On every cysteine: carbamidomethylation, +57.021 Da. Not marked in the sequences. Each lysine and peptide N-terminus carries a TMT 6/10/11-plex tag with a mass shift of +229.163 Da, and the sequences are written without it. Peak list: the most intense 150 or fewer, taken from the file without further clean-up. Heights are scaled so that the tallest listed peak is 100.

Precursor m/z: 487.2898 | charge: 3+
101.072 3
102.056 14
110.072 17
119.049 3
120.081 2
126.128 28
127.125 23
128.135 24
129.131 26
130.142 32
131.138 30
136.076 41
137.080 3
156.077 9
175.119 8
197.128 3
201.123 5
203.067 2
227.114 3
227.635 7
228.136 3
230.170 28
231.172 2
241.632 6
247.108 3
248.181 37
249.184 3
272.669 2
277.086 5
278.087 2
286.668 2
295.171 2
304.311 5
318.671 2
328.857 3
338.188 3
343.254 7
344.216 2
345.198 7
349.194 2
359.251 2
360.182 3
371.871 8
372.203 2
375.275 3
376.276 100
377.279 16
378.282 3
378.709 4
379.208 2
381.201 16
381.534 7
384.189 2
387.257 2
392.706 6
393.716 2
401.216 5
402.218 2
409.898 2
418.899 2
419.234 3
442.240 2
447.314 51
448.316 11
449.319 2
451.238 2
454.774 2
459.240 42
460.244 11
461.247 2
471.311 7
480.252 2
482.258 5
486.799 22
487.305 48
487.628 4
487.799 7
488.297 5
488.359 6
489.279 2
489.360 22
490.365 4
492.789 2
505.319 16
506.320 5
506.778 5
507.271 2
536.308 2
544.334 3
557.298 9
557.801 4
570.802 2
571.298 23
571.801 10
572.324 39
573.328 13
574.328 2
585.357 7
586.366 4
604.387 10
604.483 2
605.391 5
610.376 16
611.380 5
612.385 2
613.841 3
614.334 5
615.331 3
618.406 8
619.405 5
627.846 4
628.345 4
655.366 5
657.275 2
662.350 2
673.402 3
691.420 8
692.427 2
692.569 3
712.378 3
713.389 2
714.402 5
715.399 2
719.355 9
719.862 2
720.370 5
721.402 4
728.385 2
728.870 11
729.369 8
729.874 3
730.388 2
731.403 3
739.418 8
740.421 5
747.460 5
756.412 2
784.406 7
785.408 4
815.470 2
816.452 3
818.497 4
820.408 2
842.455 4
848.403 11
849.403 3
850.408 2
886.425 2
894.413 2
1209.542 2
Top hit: LQNEQLEK - secure
Modified residues: only the fixed ones; Molecular formula: C58[13C]8H112N14[15N]2O20; Bond coverage: 7 of 7; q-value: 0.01; Organism: Rattus norvegicus; Residues the ladder does not order: none
Fragment ions: y1 (376.276), y2 (505.319), y3 (618.406), b1 (343.254), b2 (471.311), b3 (585.357), b4 (714.402), b5 (842.455), y1-NH3 (359.251), y2-H2O (487.305), immonium Q (101.072), immonium E (102.056), tag ion (230.170), reporter ion (126.128), reporter ion (127.125), reporter ion (128.135), reporter ion (129.131), reporter ion (130.142), reporter ion (131.138), tag ion 13C (231.172), y1 13C (377.279), y1 13C2 (378.282), y2 13C (506.320), b3 13C (586.366), y3 13C (619.405)

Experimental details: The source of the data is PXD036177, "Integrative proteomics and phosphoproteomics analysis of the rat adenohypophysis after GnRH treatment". Derived from Rattus norvegicus. The sample: material: adenohypophysis; multiplexed conditions: negative control and GnRH (gonadorelin) treated. The digest was prepared with trypsin. Fragment spectra were generated by HCD and measured on Q Exactive HF.